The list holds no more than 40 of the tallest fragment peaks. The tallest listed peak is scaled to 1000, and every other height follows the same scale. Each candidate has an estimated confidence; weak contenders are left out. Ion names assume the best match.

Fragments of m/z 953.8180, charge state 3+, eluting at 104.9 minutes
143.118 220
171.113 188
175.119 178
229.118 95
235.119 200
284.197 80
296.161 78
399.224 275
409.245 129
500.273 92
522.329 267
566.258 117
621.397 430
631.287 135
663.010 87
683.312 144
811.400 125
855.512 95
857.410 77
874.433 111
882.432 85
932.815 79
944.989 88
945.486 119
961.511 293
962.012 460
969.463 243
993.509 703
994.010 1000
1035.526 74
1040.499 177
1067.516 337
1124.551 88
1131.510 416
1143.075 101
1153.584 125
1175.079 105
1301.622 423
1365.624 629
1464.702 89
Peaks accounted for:
175.119: y1
631.287: y5
1131.510: y11
566.258: y11++
1365.624: y13
683.312: y13++
1464.702: y14
944.989: y18++
993.509: y19++
171.113: b2
284.197: b3
399.224: b4
874.433: b8
1067.516: y11-CH4SO
1301.622: y13-CH4SO
857.410: b8-NH3
961.511: b19-H2O++
962.012: b19-NH3++
143.118: a2
229.118: int ID
235.119: int PH
296.161: int PPT
409.245: int PPTI
522.329: int PPTIL
621.397: int PPTILV
945.486: y18++ isotope
994.010: y19++ isotope
Putative IDs:
1. GIIDLTNM(ox)PPTILVPHPGGTSTPPM(ox)DR - 0.90
Chemical formula: C124H203N33O40S2; Calculated monoisotopic mass: 2858.4307 Da; Precursor mass error: +0.5 ppm; Cleavages seen: 10 of 26; Neutral mass: 2858.432 Da

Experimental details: The proteins underwent trypsin digestion. MS/MS fragmentation: HCD.